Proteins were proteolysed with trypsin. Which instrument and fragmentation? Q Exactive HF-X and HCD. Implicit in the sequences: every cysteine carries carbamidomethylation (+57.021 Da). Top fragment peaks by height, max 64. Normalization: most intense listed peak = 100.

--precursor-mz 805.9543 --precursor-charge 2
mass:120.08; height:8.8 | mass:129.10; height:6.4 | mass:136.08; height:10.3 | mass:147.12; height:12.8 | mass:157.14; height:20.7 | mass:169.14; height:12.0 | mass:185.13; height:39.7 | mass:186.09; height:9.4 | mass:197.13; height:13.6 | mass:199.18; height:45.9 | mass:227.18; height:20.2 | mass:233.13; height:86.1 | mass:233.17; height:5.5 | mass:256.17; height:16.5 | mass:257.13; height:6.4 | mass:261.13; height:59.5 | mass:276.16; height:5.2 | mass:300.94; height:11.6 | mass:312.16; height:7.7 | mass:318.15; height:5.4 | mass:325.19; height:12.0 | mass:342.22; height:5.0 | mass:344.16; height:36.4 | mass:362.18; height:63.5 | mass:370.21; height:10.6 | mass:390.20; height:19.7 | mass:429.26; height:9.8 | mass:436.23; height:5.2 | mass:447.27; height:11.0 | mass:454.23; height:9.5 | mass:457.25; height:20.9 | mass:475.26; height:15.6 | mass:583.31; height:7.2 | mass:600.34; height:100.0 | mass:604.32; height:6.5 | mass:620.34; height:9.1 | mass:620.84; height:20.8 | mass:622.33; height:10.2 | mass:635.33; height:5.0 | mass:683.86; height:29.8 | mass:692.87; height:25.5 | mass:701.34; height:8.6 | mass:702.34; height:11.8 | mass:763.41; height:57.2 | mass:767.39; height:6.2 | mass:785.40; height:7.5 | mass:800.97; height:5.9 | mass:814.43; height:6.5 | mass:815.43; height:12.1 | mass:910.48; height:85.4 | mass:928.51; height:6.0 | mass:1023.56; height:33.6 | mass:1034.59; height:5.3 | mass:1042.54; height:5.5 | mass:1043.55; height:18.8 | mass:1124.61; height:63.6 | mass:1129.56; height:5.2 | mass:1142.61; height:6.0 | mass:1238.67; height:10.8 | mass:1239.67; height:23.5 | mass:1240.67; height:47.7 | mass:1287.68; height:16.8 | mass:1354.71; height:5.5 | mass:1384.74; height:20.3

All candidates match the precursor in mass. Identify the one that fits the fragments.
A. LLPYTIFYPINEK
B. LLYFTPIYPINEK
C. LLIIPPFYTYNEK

LLPYTIFYPINEK, choice A.

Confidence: firm
Fragment matches: 120.08 (imm(F)); 129.10 (y1-H2O); 136.08 (imm(Y)); 147.12 (y1); 199.18 (a2); 227.18 (b2); 233.13 (int(PY-CO)); 261.13 (int(PY)); 276.16 (y2); 325.19 (int(PIN)); 344.16 (int(PYT-H2O)); 362.18 (int(PYT)); 390.20 (y3); 454.23 (int(PINE)); 475.26 (int(LPYT)); 583.31 (y5-NH3); 600.34 (y5); 622.33 (int(PYTIF)); 683.86 (y11-H2O 2+); 692.87 (y11 2+); 763.41 (y6); 785.40 (int(PYTIFY)); 910.48 (y7); 1023.56 (y8); 1124.61 (y9); 1287.68 (y10); 1384.74 (y11)